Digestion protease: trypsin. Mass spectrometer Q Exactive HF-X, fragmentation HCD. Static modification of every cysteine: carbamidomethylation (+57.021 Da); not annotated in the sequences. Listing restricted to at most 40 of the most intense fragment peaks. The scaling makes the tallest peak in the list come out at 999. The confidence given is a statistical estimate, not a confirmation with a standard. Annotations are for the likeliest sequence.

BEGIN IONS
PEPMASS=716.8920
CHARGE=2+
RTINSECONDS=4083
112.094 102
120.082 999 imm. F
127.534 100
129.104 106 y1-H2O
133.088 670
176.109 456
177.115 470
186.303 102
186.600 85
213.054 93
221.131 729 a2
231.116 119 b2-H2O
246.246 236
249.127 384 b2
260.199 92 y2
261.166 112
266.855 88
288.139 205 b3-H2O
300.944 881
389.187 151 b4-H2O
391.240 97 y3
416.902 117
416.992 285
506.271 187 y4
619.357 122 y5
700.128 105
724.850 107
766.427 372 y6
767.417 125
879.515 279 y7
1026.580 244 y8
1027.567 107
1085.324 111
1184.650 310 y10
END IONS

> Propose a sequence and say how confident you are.
FTGTFIFLDMIK (0.99)

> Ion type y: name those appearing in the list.
y2, y3, y4, y5, y6, y7, y8 and y10.

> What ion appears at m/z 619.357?
The peak at m/z 619.357 is y5: the last 5 residues (LDMIK), charge 1+.